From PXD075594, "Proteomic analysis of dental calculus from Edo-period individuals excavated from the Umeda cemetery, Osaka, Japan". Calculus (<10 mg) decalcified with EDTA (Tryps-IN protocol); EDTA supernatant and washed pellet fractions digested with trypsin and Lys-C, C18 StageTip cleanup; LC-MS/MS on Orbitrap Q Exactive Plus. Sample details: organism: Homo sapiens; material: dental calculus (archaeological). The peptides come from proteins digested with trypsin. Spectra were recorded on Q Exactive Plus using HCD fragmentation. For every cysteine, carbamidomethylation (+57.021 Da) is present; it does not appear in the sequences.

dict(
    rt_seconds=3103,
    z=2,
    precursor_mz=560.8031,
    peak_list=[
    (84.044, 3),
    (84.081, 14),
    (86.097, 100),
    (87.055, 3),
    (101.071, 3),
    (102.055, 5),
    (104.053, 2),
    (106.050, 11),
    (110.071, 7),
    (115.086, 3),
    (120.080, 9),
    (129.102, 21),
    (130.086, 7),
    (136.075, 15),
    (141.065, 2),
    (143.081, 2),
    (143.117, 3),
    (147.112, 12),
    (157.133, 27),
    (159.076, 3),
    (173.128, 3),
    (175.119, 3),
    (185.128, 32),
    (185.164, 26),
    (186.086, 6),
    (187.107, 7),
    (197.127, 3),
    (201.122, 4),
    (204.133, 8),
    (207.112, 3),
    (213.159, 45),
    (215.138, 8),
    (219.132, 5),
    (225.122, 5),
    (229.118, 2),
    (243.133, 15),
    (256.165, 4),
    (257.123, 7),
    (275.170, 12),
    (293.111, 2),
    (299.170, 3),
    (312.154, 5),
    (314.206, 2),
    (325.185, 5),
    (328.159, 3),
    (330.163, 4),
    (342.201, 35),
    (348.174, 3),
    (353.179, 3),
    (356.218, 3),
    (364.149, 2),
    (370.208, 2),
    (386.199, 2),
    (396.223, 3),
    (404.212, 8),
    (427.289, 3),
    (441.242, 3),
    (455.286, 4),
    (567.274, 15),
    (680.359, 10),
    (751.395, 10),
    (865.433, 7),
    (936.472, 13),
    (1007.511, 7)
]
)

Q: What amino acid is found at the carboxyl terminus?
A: It is lysine (K).

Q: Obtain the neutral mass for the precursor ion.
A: In daltons, 1119.592, from (m/z − 1.00728) × 2.

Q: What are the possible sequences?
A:
1. IAANALYEAGK | 0.99

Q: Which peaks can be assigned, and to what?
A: 147.112 is y1, 204.133 is y2, 275.170 is y3, 404.212 is y4, 567.274 is y5, 680.359 is y6, 751.395 is y7, 865.433 is y8, 936.472 is y9, 1007.511 is y10, 185.128 is b2, 256.165 is b3, 370.208 is b4, 441.242 is b5, 129.102 is y1-H2O, 130.086 is y1-NH3, 187.107 is y2-NH3, 386.199 is y4-H2O, 353.179 is b4-NH3, 157.133 is a2, 115.086 is int(AA-CO), 143.081 is int(AA), 186.086 is int(AN), 257.123 is int(AAN), 293.111 is int(YE), 299.170 is int(NAL), 328.159 is int(AANA), 364.149 is int(YEA), 84.044 is Imm-E-H2O, 84.081 is Imm-K-NH3, 86.097 is Imm-L/I, 87.055 is Imm-N, 102.055 is Imm-E, 136.075 is Imm-Y

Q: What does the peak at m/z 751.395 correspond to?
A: m/z 751.395 is identified as y7, representing the last 7 residues (ALYEAGK), charge 1+.

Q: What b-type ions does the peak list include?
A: b2, b3, b4 and b5.

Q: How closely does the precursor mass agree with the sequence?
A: With a calculated m/z of 560.8035, the error comes to -0.7 ppm.

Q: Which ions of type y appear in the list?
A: y1, y2, y3, y4, y5, y6, y7, y8, y9 and y10.